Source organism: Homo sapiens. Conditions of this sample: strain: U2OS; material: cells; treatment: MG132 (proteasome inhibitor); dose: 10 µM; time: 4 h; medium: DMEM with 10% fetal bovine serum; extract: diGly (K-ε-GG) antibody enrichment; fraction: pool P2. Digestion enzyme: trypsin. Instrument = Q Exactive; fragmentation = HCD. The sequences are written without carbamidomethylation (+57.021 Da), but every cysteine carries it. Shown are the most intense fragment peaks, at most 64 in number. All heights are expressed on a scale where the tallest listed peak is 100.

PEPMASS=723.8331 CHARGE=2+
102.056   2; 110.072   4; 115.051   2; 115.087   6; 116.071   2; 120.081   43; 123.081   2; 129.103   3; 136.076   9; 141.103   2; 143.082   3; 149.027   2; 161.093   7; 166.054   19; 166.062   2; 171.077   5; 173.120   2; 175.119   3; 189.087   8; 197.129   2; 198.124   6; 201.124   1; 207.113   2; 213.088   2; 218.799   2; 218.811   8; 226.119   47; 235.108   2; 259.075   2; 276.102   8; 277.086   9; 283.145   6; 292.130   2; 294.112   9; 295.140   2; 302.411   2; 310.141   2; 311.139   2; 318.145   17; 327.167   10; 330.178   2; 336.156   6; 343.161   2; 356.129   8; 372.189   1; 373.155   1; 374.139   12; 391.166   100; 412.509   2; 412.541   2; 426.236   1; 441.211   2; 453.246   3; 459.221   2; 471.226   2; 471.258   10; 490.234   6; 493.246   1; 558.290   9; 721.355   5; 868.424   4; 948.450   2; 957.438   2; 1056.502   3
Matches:
* TSFYSK[GG]EVPQM[Oxidation] | 99%
Modifications: a diglycine remnant of ubiquitin on K6 and oxidation on M11 | Chemical formula: C63H95N15O22S | Precursor error: +1.4 ppm | Share of listed intensity explained: 82% | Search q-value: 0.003 | Protein: Glycogen debranching enzyme (AGL, P35573) | Protein's organism: Homo sapiens | Specificity: one end was not made by the enzyme
Matched peaks: y1 at 166.054; y2 at 294.112; y3 at 391.166; y4 at 490.234; y7 at 948.450; b2 at 189.087; b3 at 336.156; b7 at 957.438; b8 at 1056.502; y2-18 at 276.102; y2-17 at 277.086; y3-64 at 327.167; y3-18 at 373.155; y3-17 at 374.139; y4-64 at 426.236; b2-18 at 171.077; b3-18 at 318.145; a2 at 161.093; int VP at 197.129; int PQ-28 at 198.124; int SF-28 at 207.113; int PQ at 226.119; int SF at 235.108; int FY-28 at 283.145; int FY at 311.139; int SK[GG] at 330.178; int K[GG]E at 372.189; int SK[GG]E-18 at 441.211; int K[GG]EV-18 at 453.246; int SK[GG]E at 459.221; int K[GG]EV at 471.258; int SK[GG]EV at 558.290; imm. E at 102.056; imm. F at 120.081; imm. Y at 136.076